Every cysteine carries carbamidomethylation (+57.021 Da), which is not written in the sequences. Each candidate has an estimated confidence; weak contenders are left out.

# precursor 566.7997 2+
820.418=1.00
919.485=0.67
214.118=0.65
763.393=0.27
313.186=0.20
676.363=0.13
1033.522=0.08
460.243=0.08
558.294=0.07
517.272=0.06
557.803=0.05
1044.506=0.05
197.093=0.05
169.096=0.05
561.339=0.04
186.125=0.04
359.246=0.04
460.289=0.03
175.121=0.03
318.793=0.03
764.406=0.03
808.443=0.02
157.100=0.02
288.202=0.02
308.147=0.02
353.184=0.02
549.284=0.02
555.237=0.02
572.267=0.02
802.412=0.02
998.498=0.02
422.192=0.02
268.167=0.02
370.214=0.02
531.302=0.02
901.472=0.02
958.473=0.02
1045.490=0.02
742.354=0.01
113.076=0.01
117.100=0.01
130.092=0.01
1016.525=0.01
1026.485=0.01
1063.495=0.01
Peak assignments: 175.121: y1+; 288.202: y2+; 359.246: y3+; 460.289: y4+; 561.339: y5+; 676.363: y6+; 763.393: y7+; 820.418: y8+; 919.485: y9+; 460.243: y9++; 1033.522: y10+; 517.272: y10++; 214.118: b2+; 313.186: b3+; 370.214: b4+; 572.267: b6+; 958.473: b10+; 802.412: y8-H2O+; 901.472: y9-H2O+; 197.093: b2-NH3+; 353.184: b4-NH3+; 555.237: b6-NH3+; 186.125: a2+; 557.803: precursor-H2O++; 558.294: precursor-NH3++
Best match: VNVGSDTTAIR (confidence 99%)
Mods: none
Formula: C46H81N15O18
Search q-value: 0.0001
From protein: Alanine--tRNA ligase (CEY00_Acc20442, A0A2R6Q9L5)
Residues: 847-857
Neutral mass: 1131.585 Da

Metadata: Sample species: Actinidia chinensis. Experimental condition: material: extracellular vesicles from pollen; treatment: germinated pollen; medium: germination medium (10% sucrose, boric acid, calcium nitrate). Protein cleavage by trypsin. The instrument used was TripleTOF 6600.